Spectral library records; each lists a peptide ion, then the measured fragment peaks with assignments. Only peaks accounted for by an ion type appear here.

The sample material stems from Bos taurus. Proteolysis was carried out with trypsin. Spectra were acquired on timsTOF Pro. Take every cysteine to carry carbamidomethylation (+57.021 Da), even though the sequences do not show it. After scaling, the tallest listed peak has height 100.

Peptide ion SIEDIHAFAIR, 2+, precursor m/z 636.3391
245.074	5	int. ED
445.188	19	b4
506.303	17	y4
536.277	9	y9^2+
558.269	7	b5
577.336	44	y5
583.818	4	y10-H2O^2+
714.397	100	y6
766.372	11	b7
827.487	15	y7
942.508	42	y8
1071.547	52	y9
Probability: 0.99

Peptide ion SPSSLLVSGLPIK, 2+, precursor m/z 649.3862
254.113	23	b3-H2O
341.144	30	b4-H2O
357.249	47	y3
401.237	13	int. SSLL
444.242	12	a5
454.222	20	b5-H2O
472.234	35	b5
498.291	9	int. PSSLL
527.352	15	y5
557.325	7	a6
585.315	16	b6
597.362	8	y6-NH3
605.870	21	y12^2+
606.368	23	y12^2+ isotope
614.380	100	y6
666.366	15	b7-H2O
713.449	80	y7
826.529	94	y8
939.620	20	y9
941.529	23	b10
1026.644	22	y10
1113.677	42	y11
1297.758	35	parent
Probability: 0.99